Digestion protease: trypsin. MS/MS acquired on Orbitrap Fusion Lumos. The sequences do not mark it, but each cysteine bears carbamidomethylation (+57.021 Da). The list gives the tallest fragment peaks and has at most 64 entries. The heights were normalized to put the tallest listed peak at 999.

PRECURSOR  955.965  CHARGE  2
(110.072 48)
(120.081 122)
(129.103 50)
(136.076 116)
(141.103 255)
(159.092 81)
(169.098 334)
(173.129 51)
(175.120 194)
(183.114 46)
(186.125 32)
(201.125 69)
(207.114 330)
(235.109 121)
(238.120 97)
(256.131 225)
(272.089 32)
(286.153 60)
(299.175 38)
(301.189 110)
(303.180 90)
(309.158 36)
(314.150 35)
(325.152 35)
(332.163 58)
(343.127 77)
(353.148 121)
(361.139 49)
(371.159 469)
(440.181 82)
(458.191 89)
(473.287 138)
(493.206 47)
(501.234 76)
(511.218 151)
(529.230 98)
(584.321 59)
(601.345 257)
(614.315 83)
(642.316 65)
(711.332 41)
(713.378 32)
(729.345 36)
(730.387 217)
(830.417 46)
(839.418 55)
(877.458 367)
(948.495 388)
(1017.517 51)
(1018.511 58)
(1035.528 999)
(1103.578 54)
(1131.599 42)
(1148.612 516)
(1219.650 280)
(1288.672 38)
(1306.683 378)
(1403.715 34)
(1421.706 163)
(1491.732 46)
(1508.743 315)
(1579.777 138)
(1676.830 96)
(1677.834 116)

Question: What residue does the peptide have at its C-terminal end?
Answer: R, that is, arginine.

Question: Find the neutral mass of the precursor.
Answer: 1909.915 Da, i.e. (m/z − 1.00728) × 2.

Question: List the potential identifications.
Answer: {"SFPASDSALSAFEQGIQR": "99%"}

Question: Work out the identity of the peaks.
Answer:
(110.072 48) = n/a
(120.081 122) = immonium F
(129.103 50) = n/a
(136.076 116) = n/a
(141.103 255) = internal PA-CO
(159.092 81) = n/a
(169.098 334) = internal PA
(173.129 51) = internal LS-CO
(175.120 194) = y1
(183.114 46) = internal LS-H2O
(186.125 32) = n/a
(201.125 69) = internal LS
(207.114 330) = a2
(235.109 121) = b2
(238.120 97) = internal PAS-H2O
(256.131 225) = internal PAS
(272.089 32) = n/a
(286.153 60) = y2-NH3
(299.175 38) = internal QGI
(301.189 110) = n/a
(303.180 90) = y2
(309.158 36) = n/a
(314.150 35) = b3-H2O
(325.152 35) = n/a
(332.163 58) = b3
(343.127 77) = n/a
(353.148 121) = n/a
(361.139 49) = internal ASDS
(371.159 469) = internal PASD
(440.181 82) = n/a
(458.191 89) = internal PASDS
(473.287 138) = y4
(493.206 47) = n/a
(501.234 76) = n/a
(511.218 151) = n/a
(529.230 98) = internal PASDSA
(584.321 59) = y5-NH3
(601.345 257) = y5
(614.315 83) = n/a
(642.316 65) = n/a
(711.332 41) = n/a
(713.378 32) = n/a
(729.345 36) = n/a
(730.387 217) = y6
(830.417 46) = n/a
(839.418 55) = n/a
(877.458 367) = y7
(948.495 388) = y8
(1017.517 51) = y9-H2O
(1018.511 58) = n/a
(1035.528 999) = y9
(1103.578 54) = n/a
(1131.599 42) = n/a
(1148.612 516) = y10
(1219.650 280) = y11
(1288.672 38) = y12-H2O
(1306.683 378) = y12
(1403.715 34) = n/a
(1421.706 163) = y13
(1491.732 46) = n/a
(1508.743 315) = y14
(1579.777 138) = y15
(1676.830 96) = y16
(1677.834 116) = y16 13C

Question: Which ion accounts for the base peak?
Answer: The peak at m/z 1035.528 is y9: the last 9 residues (SAFEQGIQR), charge 1+.

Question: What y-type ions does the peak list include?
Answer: y1, y2, y4, y5, y6, y7, y8, y9, y10, y11, y12, y13, y14, y15 and y16.